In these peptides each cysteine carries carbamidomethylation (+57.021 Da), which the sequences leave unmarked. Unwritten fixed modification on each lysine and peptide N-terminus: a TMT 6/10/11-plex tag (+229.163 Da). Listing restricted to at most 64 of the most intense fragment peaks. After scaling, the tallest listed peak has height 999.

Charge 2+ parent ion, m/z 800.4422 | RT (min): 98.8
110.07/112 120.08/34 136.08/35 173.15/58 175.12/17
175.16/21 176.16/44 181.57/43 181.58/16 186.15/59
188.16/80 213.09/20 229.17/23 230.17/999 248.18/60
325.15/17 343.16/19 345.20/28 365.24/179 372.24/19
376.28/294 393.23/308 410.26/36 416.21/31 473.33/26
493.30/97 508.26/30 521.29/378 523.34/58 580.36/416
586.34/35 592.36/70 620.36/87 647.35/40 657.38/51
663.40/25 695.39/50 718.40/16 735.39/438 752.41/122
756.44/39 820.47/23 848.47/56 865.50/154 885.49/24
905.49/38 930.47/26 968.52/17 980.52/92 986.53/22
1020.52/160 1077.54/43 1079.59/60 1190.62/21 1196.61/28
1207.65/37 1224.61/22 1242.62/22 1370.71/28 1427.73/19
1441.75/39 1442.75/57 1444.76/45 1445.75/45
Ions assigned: [(376.28, "y1+"), (523.34, "y2+"), (580.36, "y3+"), (695.39, "y4+"), (752.41, "y5+"), (865.50, "y6+"), (980.52, "y7+"), (1079.59, "y8+"), (1207.65, "y9+"), (393.23, "b1+"), (521.29, "b2+"), (620.36, "b3+"), (735.39, "b4+"), (848.47, "b5+"), (905.49, "b6+"), (1020.52, "b7+"), (1077.54, "b8+"), (1224.61, "b9+"), (1190.62, "y9-NH3+"), (365.24, "a1+"), (493.30, "a2+"), (592.36, "a3+"), (820.47, "a5+"), (1196.61, "a9+"), (343.16, "QVD internal"), (120.08, "immonium F"), (136.08, "immonium Y"), (230.17, "cleaved tag")]
Match: YQVDLGDGFK, high
Precursor error: -0.7 ppm
Explained intensity: 77%
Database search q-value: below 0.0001
Protein match: VPS10 domain-containing receptor SorCS2 (Sorcs2, Q9EPR5)
Measured neutral mass: 1598.870 Da
Residues the ladder does not order: none

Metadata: The material is from Mus musculus. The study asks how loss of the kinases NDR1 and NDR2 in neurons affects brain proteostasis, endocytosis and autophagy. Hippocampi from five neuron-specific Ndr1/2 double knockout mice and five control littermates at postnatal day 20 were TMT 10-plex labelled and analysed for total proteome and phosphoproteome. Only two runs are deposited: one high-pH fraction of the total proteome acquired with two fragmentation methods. Sample details: strain: C57BL/6J background; material: hippocampus; time: postnatal day 20; extract: total proteome (phospho-enrichment flow-through), high-pH reversed-phase fraction; tmt mix: 5 control and 5 Ndr1/2 double knockout hippocampi; fraction: high-pH fraction 4. Protease for the digest: trypsin. Data were collected with HCD fragmentation on Orbitrap Eclipse.